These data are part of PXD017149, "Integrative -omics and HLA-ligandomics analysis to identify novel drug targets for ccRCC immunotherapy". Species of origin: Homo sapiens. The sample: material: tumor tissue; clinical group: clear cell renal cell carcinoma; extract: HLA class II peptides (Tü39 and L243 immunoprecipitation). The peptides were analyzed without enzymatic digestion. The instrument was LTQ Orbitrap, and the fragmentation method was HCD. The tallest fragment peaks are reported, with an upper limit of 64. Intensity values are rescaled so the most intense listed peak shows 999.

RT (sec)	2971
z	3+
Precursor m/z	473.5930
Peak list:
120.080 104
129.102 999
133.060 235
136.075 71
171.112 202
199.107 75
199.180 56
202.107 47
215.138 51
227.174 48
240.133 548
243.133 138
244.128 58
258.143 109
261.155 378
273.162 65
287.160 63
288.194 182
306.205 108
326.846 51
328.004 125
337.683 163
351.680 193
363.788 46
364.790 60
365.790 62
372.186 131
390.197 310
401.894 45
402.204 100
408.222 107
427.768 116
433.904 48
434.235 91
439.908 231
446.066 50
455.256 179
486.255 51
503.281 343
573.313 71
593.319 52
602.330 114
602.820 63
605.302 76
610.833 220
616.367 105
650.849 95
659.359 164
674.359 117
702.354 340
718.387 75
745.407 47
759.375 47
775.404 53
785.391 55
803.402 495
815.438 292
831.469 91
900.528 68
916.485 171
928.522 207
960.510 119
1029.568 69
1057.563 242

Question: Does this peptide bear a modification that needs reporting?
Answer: The answer is no.

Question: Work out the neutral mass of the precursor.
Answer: The expression (m/z − 1.00728) × 3 evaluates to 1417.757 Da.

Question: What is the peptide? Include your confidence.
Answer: TPTRFAEIIEKN (99%)

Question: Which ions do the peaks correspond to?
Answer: 133.06 -> y1, 261.16 -> y2, 390.20 -> y3, 503.28 -> y4, 616.37 -> y5, 745.41 -> y6, 610.83 -> y10++, 659.36 -> y11++, 439.91 -> y11+++, 199.11 -> b2, 674.36 -> b6, 337.68 -> b6++, 803.40 -> b7, 402.20 -> b7++, 916.49 -> b8, 1029.57 -> b9, 244.13 -> y2-NH3, 372.19 -> y3-H2O, 486.26 -> y4-NH3, 650.85 -> y11-NH3++, 785.39 -> b7-H2O, 171.11 -> a2, 775.40 -> a7, 199.18 -> II-CO internal, 215.14 -> EI-CO internal, 227.17 -> II internal, 240.13 -> EK-H2O internal, 243.13 -> EI internal, 258.14 -> EK internal, 573.31 -> PTRFA internal, 702.35 -> PTRFAE internal, 120.08 -> immonium F